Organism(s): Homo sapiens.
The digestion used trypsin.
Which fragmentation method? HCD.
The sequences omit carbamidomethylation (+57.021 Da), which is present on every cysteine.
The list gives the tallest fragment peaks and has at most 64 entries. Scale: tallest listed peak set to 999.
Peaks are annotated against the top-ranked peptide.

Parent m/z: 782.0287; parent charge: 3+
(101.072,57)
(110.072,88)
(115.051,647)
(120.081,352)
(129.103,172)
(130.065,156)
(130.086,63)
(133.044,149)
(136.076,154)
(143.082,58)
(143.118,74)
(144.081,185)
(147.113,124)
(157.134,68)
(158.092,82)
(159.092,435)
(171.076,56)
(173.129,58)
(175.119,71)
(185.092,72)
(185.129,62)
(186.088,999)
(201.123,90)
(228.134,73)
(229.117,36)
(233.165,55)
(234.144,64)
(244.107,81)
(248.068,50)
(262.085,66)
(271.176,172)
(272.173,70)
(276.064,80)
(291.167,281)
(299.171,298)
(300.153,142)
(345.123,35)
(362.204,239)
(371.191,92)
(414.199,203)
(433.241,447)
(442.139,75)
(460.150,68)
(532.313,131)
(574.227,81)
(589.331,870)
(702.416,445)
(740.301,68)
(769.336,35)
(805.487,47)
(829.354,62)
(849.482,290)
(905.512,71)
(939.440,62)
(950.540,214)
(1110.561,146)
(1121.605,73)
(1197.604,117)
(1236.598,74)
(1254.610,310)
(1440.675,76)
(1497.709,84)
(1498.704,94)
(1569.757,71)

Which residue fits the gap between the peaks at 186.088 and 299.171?
Delta = 113.083; match: leucine or isoleucine (L/I) (residue mass 113.084).

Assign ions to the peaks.
mz,ion
147.113,y1 +K
234.144,y2 +S
291.167,y3 +G
362.204,y4 +A
433.241,y5 +A
532.313,y6 +V
589.331,y7 +G
702.416,y8 +I
849.482,y9 +F
950.540,y10 +T
1110.561,y11 +C
1197.604,y12 +S
1254.610,y13 +G
1497.709,y15 +GW
115.051,b1 +[Carbamyl]-A
186.088,b2 +A
299.171,b3 +L
414.199,b4 +D
574.227,b5 +C
129.103,y1-H2O
130.086,y1-NH3
1236.598,y13-H2O
829.354,b8-H2O
158.092,a2
271.176,a3
143.082,internal AA
157.134,internal AL-CO
185.129,internal AL
201.123,internal LD-CO
228.134,internal GVA
229.117,internal LD
244.107,internal GW
262.085,internal CT
276.064,internal DC
300.153,internal ALD
120.081,immonium F
133.044,immonium C(cam)
159.092,immonium W
1498.704,y15 isotope

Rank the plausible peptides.
- [Carbamyl]-AALDCTTAGWGSCTFIGVAAGSK 99%

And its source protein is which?
All-trans-retinol dehydrogenase [NAD(+)] ADH4 (ADH4, P08319), residues 283 to 305.

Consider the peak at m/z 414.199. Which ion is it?
That peak, m/z 414.199, is b4: the first 4 residues (AALD), charge 1+.

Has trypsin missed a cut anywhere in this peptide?
No missed cleavages.

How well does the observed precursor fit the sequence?
The calculated m/z equals 782.0281; accordingly, the error equals +0.8 ppm.